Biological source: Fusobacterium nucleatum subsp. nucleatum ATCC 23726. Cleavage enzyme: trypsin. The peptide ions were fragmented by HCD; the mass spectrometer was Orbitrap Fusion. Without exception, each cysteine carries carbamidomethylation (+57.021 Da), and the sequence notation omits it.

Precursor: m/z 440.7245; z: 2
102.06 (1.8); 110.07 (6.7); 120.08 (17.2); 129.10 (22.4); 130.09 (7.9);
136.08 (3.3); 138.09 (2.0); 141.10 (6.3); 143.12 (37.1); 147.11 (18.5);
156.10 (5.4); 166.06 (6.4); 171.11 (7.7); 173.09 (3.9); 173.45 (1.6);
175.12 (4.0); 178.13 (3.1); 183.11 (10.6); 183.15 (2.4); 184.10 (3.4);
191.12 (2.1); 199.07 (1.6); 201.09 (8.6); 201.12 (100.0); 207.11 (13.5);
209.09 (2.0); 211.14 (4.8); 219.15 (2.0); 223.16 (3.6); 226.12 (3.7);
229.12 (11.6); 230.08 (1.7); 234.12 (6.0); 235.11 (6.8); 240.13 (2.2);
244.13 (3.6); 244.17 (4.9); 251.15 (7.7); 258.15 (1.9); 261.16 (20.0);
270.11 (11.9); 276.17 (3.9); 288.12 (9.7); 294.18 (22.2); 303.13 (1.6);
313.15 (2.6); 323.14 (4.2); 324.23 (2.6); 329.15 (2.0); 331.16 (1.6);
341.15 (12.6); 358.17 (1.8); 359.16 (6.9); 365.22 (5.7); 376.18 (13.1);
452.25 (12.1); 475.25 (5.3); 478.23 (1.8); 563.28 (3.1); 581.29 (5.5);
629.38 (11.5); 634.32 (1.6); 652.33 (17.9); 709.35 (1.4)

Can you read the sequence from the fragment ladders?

The precursor's neutral mass is 879.434 Da, given m/z 440.7245 and charge 2+.

y series, C-terminal end first, starting from the mass of water plus a proton (19.018):
y1 147.11: +128.09 = K
y2 294.18: +147.07 = F
y3 365.22: +71.04 = A
y4 452.25: +87.03 = S
y5 581.29: +129.04 = E
y6 652.33: +71.04 = A
Delta mass, final y ion to intact peptide (MH+): 228.11 = perhaps D + L/I, or E + V, or M + P (order unknown)

Together the steps give [228.11 Da]AESAFK, with each open stretch written as its mass.

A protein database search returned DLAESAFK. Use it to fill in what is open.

228.11 = DL (calculated 228.111)
Its calculated mass is 879.434 Da, and the precursor gives 879.434.

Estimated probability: 99%
What each peak is:
102.06,imm(E)
120.08,imm(F)
129.10,y1-18
130.09,y1-17
147.11,y1
173.09,AE-28 internal
201.09,AE internal
201.12,a2
229.12,b2
270.11,AES-18 internal
276.17,y2-18
288.12,AES internal
294.18,y2
359.16,AESA internal
365.22,y3
452.25,y4
563.28,y5-18
581.29,y5
634.32,y6-18
652.33,y6